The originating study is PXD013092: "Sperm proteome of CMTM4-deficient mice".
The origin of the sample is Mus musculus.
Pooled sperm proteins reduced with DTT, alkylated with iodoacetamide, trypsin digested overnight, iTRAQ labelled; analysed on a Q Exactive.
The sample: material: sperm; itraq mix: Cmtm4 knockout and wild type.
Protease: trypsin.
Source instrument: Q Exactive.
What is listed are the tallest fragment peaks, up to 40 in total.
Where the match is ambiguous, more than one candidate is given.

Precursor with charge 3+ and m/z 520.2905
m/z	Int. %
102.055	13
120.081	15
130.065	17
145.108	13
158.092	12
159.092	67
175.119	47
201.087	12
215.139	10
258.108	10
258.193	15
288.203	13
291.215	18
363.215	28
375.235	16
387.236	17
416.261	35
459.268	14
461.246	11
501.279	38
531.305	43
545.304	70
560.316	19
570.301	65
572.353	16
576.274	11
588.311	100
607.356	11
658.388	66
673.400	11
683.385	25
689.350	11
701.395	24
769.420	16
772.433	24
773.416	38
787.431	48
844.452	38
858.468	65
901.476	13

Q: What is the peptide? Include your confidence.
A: (+144.10)-LENSLAELEQLR - 0.99

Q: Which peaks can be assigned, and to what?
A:
b4 588.311
y4 545.304
y5 658.388
b4-H2O 570.301
y7 858.468
y6 787.431
y1 175.119
b3 501.279
y3 416.261
b5-H2O 683.385
b5 701.395
b6 772.433
a4 560.316
b2 387.236
y6-H2O 769.420
b1 258.193
b7 901.476
imm(E) 102.055
y2 288.203
intact tag 145.108
y1-NH3 158.092
int AE 201.087
a5 673.400
int EQ 258.108

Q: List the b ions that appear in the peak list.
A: b1, b2, b3, b4, b5, b6 and b7.

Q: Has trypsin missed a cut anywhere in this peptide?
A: Zero missed sites.

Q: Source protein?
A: Nucleoprotein TPR (Tpr, F6ZDS4), residues 657 to 668.